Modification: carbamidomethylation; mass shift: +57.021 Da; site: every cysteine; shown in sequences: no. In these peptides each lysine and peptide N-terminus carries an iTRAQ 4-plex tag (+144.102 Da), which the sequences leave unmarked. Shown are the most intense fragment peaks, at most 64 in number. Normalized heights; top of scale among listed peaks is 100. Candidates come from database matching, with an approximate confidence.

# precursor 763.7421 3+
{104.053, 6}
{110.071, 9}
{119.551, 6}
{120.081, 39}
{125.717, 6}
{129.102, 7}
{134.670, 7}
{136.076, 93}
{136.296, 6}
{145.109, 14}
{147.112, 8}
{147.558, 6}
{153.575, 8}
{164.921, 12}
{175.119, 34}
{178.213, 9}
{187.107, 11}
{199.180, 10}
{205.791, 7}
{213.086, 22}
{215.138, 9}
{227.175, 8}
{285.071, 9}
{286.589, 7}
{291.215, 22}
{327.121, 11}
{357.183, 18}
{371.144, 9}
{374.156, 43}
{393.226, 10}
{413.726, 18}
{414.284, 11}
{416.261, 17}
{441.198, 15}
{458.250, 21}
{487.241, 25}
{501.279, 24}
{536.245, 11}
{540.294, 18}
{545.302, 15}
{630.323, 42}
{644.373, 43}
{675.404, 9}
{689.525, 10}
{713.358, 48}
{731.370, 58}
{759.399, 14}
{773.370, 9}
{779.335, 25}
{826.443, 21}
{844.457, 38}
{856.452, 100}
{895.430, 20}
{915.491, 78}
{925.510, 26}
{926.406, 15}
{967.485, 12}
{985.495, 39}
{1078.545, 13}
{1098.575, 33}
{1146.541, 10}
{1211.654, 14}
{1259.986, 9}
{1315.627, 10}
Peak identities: 175.119: y1 +R; 416.261: y3 +LQ; 545.302: y4 +E; 644.373: y5 +V; 759.399: y6 +D; 856.452: y7 +P; 985.495: y8 +E; 1098.575: y9 +I; 1211.654: y10 +L; 501.279: b4; 630.323: b5 +E; 731.370: b6 +T; 844.457: b7 +L; 915.491: b8 +A; 1078.545: b9 +Y; 967.485: y8-H2O; 713.358: b6-H2O; 826.443: b7-H2O; 199.180: int LI-CO; 213.086: int PD; 215.138: int TL; 227.175: int LI; 441.198: int EPDV; 136.076: imm(Y); 145.109: intact tag
First choice: VEGAETLAYLIEPDVELQR
Conf.: 99%
Close rivals: none found
Chemical formula: C99[13C]3H165N24[15N]O34
Calculated monoisotopic mass: 2288.2022 Da
Mass error: +1.0 ppm
Bonds covered: 14 of 18
Source protein: Armadillo repeat-containing protein 8 (Armc8, Q9DBR3)
Residues: 298-316
Organism: Mus musculus
Neutral mass: 2288.204 Da

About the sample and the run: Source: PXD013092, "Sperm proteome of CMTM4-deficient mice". The sample was prepared from Mus musculus. Peptides were generated by digestion with trypsin. Instrument of acquisition: Q Exactive.